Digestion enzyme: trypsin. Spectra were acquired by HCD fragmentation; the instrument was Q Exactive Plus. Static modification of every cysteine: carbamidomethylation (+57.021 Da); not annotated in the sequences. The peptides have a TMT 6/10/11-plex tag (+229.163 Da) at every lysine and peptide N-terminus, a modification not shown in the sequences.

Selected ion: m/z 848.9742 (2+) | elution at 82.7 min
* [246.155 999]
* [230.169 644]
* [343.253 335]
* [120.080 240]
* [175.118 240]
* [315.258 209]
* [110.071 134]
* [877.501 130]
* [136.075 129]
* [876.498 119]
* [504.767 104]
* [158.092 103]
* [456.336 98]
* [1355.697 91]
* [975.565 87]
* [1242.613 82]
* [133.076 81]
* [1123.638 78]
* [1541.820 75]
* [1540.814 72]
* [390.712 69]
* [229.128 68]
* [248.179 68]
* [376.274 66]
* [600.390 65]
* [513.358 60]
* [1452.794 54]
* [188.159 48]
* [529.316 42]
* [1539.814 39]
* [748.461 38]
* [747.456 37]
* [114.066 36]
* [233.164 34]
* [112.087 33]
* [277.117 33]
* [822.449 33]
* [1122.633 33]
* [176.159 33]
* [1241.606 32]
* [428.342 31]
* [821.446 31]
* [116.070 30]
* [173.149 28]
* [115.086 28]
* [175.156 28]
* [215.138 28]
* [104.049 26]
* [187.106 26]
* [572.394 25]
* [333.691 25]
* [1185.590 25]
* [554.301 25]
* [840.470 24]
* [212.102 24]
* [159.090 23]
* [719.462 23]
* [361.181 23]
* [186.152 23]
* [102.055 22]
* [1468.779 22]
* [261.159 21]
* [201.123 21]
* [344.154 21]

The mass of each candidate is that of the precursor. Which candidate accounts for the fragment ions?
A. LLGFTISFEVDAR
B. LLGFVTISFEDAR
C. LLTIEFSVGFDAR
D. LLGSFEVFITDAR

It's D: LLGSFEVFITDAR. Compare the matched b and y ions: 7 for A, 7 for B, 6 for C and 13 for D.

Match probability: 99%
What each peak is:
m/z 246.155: y2
m/z 230.169: whole tag
m/z 343.253: b1
m/z 120.080: imm(F)
m/z 175.118: y1
m/z 315.258: a1
m/z 877.501: b6 13C
m/z 876.498: b6
m/z 158.092: y1-NH3
m/z 456.336: b2
m/z 975.565: b7
m/z 229.128: y2-NH3
m/z 600.390: b4
m/z 513.358: b3
m/z 747.456: b5
m/z 233.164: int FI-CO
m/z 112.087: imm(R-NH3)
m/z 277.117: int FE
m/z 822.449: y7 13C
m/z 1122.633: b8
m/z 1241.606: y11
m/z 428.342: a2
m/z 821.446: y7
m/z 215.138: int IT
m/z 572.394: a4
m/z 719.462: a5
m/z 361.181: y3
m/z 102.055: imm(E)
m/z 261.159: int FI
m/z 344.154: y3-NH3